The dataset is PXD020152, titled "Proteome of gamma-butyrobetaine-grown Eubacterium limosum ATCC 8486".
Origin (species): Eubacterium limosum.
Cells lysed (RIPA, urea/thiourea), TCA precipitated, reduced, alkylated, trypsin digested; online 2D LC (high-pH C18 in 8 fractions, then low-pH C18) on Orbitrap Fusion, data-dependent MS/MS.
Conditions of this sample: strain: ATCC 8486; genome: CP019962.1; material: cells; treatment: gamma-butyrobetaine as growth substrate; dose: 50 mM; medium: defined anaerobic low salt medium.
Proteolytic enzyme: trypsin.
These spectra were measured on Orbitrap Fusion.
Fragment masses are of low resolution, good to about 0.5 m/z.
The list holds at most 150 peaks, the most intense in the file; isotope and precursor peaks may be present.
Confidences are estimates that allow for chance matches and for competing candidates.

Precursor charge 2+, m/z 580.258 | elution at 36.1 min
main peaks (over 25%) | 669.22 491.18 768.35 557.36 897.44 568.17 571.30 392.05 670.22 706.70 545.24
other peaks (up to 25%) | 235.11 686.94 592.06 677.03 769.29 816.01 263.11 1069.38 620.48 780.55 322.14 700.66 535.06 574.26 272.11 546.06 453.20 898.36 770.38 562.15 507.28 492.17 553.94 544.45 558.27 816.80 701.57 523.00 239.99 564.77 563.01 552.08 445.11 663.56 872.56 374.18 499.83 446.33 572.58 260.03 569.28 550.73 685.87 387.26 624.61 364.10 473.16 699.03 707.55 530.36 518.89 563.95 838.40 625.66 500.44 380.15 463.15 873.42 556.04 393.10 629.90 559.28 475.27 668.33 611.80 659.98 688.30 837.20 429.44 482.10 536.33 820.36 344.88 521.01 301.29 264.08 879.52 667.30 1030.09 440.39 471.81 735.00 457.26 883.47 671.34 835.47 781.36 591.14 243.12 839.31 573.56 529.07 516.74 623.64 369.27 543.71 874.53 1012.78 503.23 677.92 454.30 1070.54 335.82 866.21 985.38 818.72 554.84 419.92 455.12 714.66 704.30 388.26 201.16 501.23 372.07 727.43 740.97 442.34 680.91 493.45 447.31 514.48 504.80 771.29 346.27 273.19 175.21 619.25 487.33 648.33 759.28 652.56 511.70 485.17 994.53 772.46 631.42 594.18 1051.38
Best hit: N[Deamidated]FEVTDMFR
Confidence in the match: almost certain, 99%
Formula: C51H74N12O17S
Calculated monoisotopic mass: 1158.5016 Da
Share of listed intensity explained: 41%
Peak labels:
- 235.11: a2
- 263.11: b2
- 322.14: y2
- 364.10: a3
- 374.18: b3-H2O
- 392.05: b3
- 393.10: b3 M+1
- 453.20: y3
- 454.30: y3 M+1
- 473.16: b4-H2O
- 491.18: b4
- 492.17: b4 M+1
- 523.00: y8^2
- 568.17: y4
- 569.28: y4 M+1
- 571.30: p-H2O^2
- 574.26: b5-H2O
- 669.22: y5
- 670.22: y5 M+1
- 768.35: y6
- 769.29: y6 M+1
- 897.44: y7
- 898.36: y7 M+1
- 985.38: b8